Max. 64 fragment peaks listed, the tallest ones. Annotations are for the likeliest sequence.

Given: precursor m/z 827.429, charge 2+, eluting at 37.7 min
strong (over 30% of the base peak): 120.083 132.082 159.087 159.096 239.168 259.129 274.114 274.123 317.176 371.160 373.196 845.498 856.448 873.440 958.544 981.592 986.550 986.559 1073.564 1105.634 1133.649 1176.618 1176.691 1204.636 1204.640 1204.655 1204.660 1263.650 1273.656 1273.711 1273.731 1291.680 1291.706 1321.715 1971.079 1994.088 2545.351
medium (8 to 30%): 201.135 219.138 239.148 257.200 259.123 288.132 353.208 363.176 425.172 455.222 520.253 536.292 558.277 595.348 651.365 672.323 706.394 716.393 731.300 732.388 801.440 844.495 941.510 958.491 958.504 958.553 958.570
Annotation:
| m/z | ion |
|---|---|
| 159.096 | imm. W |
| 120.083 | imm. F |
| 1133.649 | b10 |
| 1204.640 | b11 |
| 1291.680 | b12 |
| 1273.656 | b12-H2O |
| 1321.715 | y12 |
| 873.440 | b8 |
| 1105.634 | a10 |
| 856.448 | b8-NH3 |
| 986.550 | b9 |
| 363.176 | y3 |
| 958.553 | a9 |
| 716.393 | y13-H2O^2 |
Putative IDs:
1. GFQPSRSIIFASWSA | 90%
Modifications: none; Molecular formula: C77H112N20O21; Calculated mass: 1652.8311 Da; Bonds covered: 6 of 14; Species: Homo sapiens; Precursor neutral mass: 1652.843 Da; Residues the ladder does not order: G1-Q3, P4-I8, W13-A15

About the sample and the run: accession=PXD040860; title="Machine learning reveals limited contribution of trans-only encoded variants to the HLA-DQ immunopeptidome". This one is from Homo sapiens. Sample conditions: run type: fraction series; strain: IHW09043; material: HLA-homozygous B lymphoblastoid cells; medium: RPMI with 15% fetal bovine serum and sodium pyruvate; extract: HLA-DQ-bound peptides (SPVL3 antibody affinity eluate); fraction: RP-HPLC fraction 25. The peptides under study were measured in the absence of a protease digestion step. Spectrometer: TripleTOF 5600.